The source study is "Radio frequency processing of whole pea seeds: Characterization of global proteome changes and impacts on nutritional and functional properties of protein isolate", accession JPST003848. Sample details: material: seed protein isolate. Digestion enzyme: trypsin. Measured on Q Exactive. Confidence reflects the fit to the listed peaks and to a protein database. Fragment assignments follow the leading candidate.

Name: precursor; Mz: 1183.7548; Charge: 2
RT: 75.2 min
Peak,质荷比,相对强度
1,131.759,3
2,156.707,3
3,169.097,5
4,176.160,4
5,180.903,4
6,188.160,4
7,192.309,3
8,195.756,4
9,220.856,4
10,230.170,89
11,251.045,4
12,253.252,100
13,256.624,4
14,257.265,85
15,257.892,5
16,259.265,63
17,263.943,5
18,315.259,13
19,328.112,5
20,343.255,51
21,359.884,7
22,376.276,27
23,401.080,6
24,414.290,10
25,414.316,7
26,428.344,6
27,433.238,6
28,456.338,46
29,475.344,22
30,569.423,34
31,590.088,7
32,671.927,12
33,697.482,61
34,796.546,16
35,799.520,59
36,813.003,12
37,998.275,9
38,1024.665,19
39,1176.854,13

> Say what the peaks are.
m/z 169.097: internal-PA
m/z 230.170: cleaved tag
m/z 315.259: a1
m/z 343.255: b1
m/z 376.276: y1
m/z 428.344: a2
m/z 456.338: b2
m/z 475.344: y2
m/z 569.423: b3
m/z 671.927: y9++
m/z 697.482: b4
m/z 796.546: b5
m/z 799.520: y6
m/z 813.003: b11++
m/z 1024.665: b7

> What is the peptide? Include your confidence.
[TMT6plex]-LILQVIDK[TMT6plex]ADGPAVVK[TMT6plex]
ID confidence: confident, 99%

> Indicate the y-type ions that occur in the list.
y1, y2, y6 and y9.

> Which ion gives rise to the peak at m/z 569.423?
You are looking at b3 at m/z 569.423, which corresponds to the first 3 residues (LIL), charge 1+.